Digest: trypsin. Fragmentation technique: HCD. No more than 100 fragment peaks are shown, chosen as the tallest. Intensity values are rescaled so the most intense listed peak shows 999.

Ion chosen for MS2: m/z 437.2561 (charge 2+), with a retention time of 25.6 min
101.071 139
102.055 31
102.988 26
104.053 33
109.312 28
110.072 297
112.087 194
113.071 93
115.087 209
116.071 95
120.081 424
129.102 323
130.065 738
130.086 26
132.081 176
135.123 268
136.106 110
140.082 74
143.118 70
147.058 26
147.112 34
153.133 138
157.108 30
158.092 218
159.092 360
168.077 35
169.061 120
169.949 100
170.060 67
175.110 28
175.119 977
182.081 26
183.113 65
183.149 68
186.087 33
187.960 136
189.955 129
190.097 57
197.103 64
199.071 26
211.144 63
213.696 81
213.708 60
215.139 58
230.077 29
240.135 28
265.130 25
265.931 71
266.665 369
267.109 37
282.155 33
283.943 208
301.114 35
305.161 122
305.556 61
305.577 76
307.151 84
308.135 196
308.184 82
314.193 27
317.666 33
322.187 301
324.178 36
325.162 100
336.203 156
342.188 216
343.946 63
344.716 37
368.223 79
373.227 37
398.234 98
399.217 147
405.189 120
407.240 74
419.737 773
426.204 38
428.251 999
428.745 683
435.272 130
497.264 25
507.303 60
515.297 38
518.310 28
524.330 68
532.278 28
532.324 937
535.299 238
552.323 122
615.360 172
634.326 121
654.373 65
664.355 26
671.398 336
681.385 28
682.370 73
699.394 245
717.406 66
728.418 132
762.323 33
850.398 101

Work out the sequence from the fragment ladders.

The neutral mass of the precursor (m/z 437.2561, 2+) is 872.498 Da.

Starting from water plus a proton (19.018), the y series reads from the C-terminus:
y1 175.119: +156.101 = R
y2 322.187: +147.068 = F
y3 435.272: +113.085 = L/I
y4 532.324: +97.052 = P
Difference between MH+ and the last y ion: 341.18 = unidentified residues

b series, read from the N-terminus, beginning at a proton (1.007):
b2 186.087: +185.080 = perhaps A + N, or G + Q (order unknown)
b3 342.188: +156.101 = R
b5 552.323: +210.135 = perhaps L/I + P (order unknown)
b6 699.394: +147.071 = F
Spacing between the final b ion and MH+ minus water: 156.10 = R

The steps fix (185.080 Da)RPLFR, where a mass stands for residues that they leave open. Each L may be isoleucine.

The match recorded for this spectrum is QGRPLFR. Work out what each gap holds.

Gap 185.080 -> QG (185.080)
The peptide's calculated mass is 872.498 Da.

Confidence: 0.99
Peak identities:
175.12,y1 +R
322.19,y2 +F
435.27,y3 +L
532.32,y4 +P
266.67,y4++
344.72,y5++ +R
373.23,y6++ +G
186.09,b2 +QG
342.19,b3 +R
552.32,b5 +PL
699.39,b6 +F
157.11,y1-H2O
305.16,y2-NH3
515.30,y4-NH3
671.40,y5-NH3
336.20,y5-NH3++
728.42,y6-NH3
168.08,b2-H2O
169.06,b2-NH3
324.18,b3-H2O
325.16,b3-NH3
535.30,b5-NH3
681.39,b6-H2O
682.37,b6-NH3
101.07,a1
158.09,a2
314.19,a3
524.33,a5
428.25,prec-H2O++
428.75,prec-NH3++
183.15,int. PL-CO
211.14,int. PL
112.09,imm R-NH3
120.08,imm F